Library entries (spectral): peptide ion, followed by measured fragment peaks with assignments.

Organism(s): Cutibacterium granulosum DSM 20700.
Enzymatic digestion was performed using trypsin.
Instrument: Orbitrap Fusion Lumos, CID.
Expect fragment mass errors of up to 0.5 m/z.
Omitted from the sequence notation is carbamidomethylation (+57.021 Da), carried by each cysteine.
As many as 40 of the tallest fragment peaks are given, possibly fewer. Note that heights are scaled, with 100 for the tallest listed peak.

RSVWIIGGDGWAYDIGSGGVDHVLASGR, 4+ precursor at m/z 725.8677
315.2 9 a3+
378.4 11 b6++
406.9 9 b7++
503.4 25 y5+
529.3 13 b4+
534.5 19 y11++
578.1 9
597.6 10
600.5 18
601.4 16
606.4 56 y13++
614.5 28
642.4 45 b5+
643.4 26
650.1 42 b12++
650.8 10
663.3 32 y14++
675.6 11
692.7 12
716.2 14 y22+++
755.5 48 b6+
756.5 19 b6+ iso1
788.7 13
789.5 11
790.5 12
791.6 10
801.9 44 y16++
802.5 64
826.4 13
827.6 11
837.6 100 y17++
838.4 32
845.9 40 b15++
865.3 15
870.6 9
930.4 15 y18++
984.6 11 b9+
1016.7 13 y20++
1045.5 15 y21++
1073.8 19 y22++
Match confidence: very strong

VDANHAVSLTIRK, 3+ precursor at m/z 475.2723
169.1 33
187.1 23 a2+
215.1 37 b2+
259.2 13 y4++
275.2 17
303.5 11
316.3 13
317.2 16
359.3 16 y6++
404.1 15 y11+++
416.2 21 y3+
431.5 16
432.2 15
440.1 23
440.9 14
457.3 54
457.9 95
466.3 42
467.2 30
469.6 35 parent-H2O+++
493.3 13
517.4 54 y4+
537.0 19
570.0 35 y10++
590.5 14
605.5 80 y11++
606.2 16
608.0 25
630.5 14 y5+ or b12-H2O++
645.5 15
663.1 100 y12++
664.1 25
668.1 15
707.2 14 b7+
717.6 47 y6+
718.5 15 y6+ iso1
778.3 12
794.6 15
795.4 16
816.5 11 y7+
Match confidence: very strong

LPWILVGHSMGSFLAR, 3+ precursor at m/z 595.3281
211.1 15 b2+
256.2 11
272.2 16
284.1 19
300.2 14
301.3 13
326.0 14
359.2 11 y3+
397.2 31 b3+
436.2 12
459.0 21 b8++
502.4 29 b9++
510.3 28 b4+
519.8 27
529.4 15
554.2 11
558.0 54 y15+++
558.7 17
581.3 11 y11++
582.4 14
589.5 59 parent-H2O+++
629.4 32
637.8 46 y12++
638.6 78
650.5 38 y6+
651.3 20 y6+ iso1
663.4 18
676.0 13
694.5 49 y13++
735.4 11
778.5 14 y14-H2O++
779.5 13
781.3 15 y7+
783.8 12
787.8 100 y14++
788.4 27
806.1 24
836.4 28 y15++
868.4 18 y8+
977.6 11
Match confidence: very strong

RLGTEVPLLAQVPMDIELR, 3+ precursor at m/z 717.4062
288.2 3 y2+
417.3 2 y3+
428.3 3 b4+
429.3 2
437.3 13 y7++
490.4 4 b9++
523.3 3
526.0 9 b10++
527.0 5
530.5 2 y4+
590.1 17 b11++
590.9 4
630.5 4 b12-H2O++
639.4 43 b12++ or b6-NH3+
640.0 44
641.0 2
645.4 3 y5+
656.4 5 b6+
679.1 3 b13-H2O++
776.4 2 y6+
867.5 2 b16++
868.5 2
873.5 100 y7+
874.5 44 y7+ iso1
875.5 14
876.4 2
932.6 2
972.5 10 y8+
973.6 4 y8+ iso1
979.7 4 b9+
980.9 2 b9+ iso1
989.5 2
1050.7 3 b10+
1051.7 2 b10+ iso1
1100.7 5 y9+
1101.6 3 y9+ iso1
1178.8 3 b11+
1179.7 2 b11+ iso1
1277.8 4 b12+
1278.8 3 b12+ iso1
Match confidence: very strong